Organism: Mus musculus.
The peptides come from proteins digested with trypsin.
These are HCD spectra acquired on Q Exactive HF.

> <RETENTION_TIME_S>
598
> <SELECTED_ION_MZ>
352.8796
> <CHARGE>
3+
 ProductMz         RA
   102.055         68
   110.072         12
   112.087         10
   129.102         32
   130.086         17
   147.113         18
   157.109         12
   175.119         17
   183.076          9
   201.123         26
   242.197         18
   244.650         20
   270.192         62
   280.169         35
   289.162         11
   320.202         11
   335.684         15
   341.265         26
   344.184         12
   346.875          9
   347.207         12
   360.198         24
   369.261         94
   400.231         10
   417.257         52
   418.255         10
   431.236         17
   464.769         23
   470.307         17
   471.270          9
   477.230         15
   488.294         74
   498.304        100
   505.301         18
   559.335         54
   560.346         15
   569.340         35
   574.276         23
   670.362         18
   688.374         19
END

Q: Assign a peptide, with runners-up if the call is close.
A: RIVEAANRK
Estimated confidence: high, 90%
Lower-ranked matches: none close

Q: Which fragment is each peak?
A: 102.055 = imm. E, 112.087 = imm. R-NH3, 129.102 = y(1)-H2O, 130.086 = y(1)-NH3, 147.113 = y(1), 242.197 = a(2), 244.650 = y(4)++, 270.192 = b(2), 280.169 = y(5)++, 335.684 = y(6)-H2O++, 341.265 = a(3), 346.875 = precursor-H2O+++, 347.207 = precursor-NH3+++, 369.261 = b(3), 400.231 = y(3)-NH3, 417.257 = y(3), 470.307 = a(4), 471.270 = y(4)-NH3, 488.294 = y(4), 498.304 = b(4), 559.335 = y(5), 569.340 = b(5), 670.362 = y(6)-H2O, 688.374 = y(6)

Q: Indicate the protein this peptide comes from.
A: NADH dehydrogenase [ubiquinone] 1 alpha subcomplex assembly factor 2 (Ndufaf2, Q59J78), residues 50 to 58.